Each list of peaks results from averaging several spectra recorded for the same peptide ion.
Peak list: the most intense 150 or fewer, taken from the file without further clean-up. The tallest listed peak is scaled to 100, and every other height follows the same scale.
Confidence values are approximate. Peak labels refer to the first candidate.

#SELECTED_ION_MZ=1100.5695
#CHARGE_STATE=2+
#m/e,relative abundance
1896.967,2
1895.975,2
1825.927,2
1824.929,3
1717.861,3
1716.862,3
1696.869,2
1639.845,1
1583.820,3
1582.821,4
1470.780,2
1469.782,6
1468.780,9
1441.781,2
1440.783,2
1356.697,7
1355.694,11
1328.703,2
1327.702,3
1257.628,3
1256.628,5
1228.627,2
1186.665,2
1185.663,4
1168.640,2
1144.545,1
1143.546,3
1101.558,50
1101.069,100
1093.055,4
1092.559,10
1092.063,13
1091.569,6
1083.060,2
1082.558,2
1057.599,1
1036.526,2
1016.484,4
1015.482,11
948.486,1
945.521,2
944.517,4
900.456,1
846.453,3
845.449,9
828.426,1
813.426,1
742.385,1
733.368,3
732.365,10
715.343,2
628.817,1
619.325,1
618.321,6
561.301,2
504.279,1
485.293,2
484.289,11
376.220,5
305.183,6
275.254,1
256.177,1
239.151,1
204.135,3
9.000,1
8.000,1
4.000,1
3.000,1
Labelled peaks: y2 +GK (204.135), y3 +T (305.183), y4 +A (376.220), y5 +Q (504.279), y6 +G (561.301), y7 +G (618.321), y8 +N (732.365), y9 +I (845.449), y10 +V (944.517), y11 +L (1057.599), y12 +Q (1185.663), y18 (1716.862), b2 +VR (256.177), b4 +LD (484.289), b7 +GSN (742.385), b8 +A (813.426), b9 +S (900.456), b10 +D (1015.482), b11 +Q (1143.546), b12 +L (1256.628), b12^2 (628.817), b13 +V (1355.694), b14 +I (1468.780), b15 +N (1582.821), b16 +G (1639.845), b17 +G (1696.869), b18 +Q (1824.929), b19 +A (1895.975), b19^2 (948.486), y8-NH3 (715.343), y9-NH3 (828.426), y12-NH3 (1168.640), b2-NH3 (239.151), a12 (1228.627), a13 (1327.702), a14 (1440.783), precursor-H2O^2 (1091.569), precursor-NH3^2 (1092.063), b4 iso1 (485.293), y7 iso1 (619.325), y8 iso1 (733.368), y9 iso1 (846.453), y10 iso1 (945.521), b10 iso1 (1016.484), precursor-NH3^2 iso1 (1092.559), precursor-NH3^2 iso2 (1093.055), b11 iso1 (1144.545), y12 iso1 (1186.665), b12 iso1 (1257.628), a13 iso1 (1328.703), b13 iso1 (1356.697), a14 iso1 (1441.781), b14 iso1 (1469.782), b14 iso2 (1470.780), b15 iso1 (1583.820), y18 iso1 (1717.861), b18 iso1 (1825.927), b19 iso1 (1896.967)
Sequence: VRLDGSNASDQLVINGGQATGK
Assignment confidence: 99%
PTMs: none
Molecular formula: C90H154N30O34
Calculated monoisotopic mass: 2199.1244 Da
Residues whose order the peaks leave open: V1-R2, L3-D4, G5-N7, G21-K22

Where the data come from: In terms of species, the sample is from Escherichia coli. The spectra were recorded with HCD fragmentation.